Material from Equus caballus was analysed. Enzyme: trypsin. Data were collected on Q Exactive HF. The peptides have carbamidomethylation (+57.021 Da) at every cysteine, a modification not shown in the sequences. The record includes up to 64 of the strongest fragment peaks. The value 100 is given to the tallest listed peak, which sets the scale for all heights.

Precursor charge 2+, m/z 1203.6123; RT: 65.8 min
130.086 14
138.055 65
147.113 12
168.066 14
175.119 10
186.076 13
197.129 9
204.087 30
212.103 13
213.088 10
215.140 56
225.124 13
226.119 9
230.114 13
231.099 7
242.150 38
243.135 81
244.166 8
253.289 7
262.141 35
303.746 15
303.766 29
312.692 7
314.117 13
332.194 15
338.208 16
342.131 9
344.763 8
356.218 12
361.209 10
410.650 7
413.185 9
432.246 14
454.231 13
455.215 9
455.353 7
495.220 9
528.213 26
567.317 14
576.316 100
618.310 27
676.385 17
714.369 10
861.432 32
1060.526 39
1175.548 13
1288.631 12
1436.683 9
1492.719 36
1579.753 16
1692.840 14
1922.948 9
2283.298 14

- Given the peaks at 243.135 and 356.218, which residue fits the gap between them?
  Measured gap 113.083 versus residue mass 113.084: a match to leucine or isoleucine (L/I).

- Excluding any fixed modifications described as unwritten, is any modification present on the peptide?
  No, there is none to report.

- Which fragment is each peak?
  - y1 +K, 147.113
- y2 +D, 262.141
- y3 +V, 361.209
- y4 +A, 432.246
- y6 +AD, 618.310
- y8 +KD, 861.432
- y10 +AQ, 1060.526
- y11 +D, 1175.548
- y12 +L, 1288.631
- y14 +GF, 1492.719
- y15 +S, 1579.753
- y16 +L, 1692.840
- y18 +TE, 1922.948
- b2 +EL, 243.135
- b3 +L, 356.218
- b6 +QTE, 714.369
- y1-NH3, 130.086
- b2-H2O, 225.124
- b3-H2O, 338.208
- b5-H2O, 567.317
- a2, 215.140
- int. QT-H2O, 212.103
- int. TE-H2O, 213.088
- int. QT, 230.114
- int. TE, 231.099
- int. LQ, 242.150

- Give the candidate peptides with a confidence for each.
  ELLQTELSGFLDAQKDADAVDK
Assignment confidence: 99%

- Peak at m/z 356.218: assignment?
  The ion b3 gives the peak at m/z 356.218; it corresponds to the first 3 residues (ELL), charge 1+.

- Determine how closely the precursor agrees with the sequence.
  By calculation the m/z is 1203.6054, which means an error of +5.8 ppm.

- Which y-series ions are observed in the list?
  y1, y2, y3, y4, y6, y8, y10, y11, y12, y14, y15, y16 and y18.

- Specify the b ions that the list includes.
  b2, b3 and b6.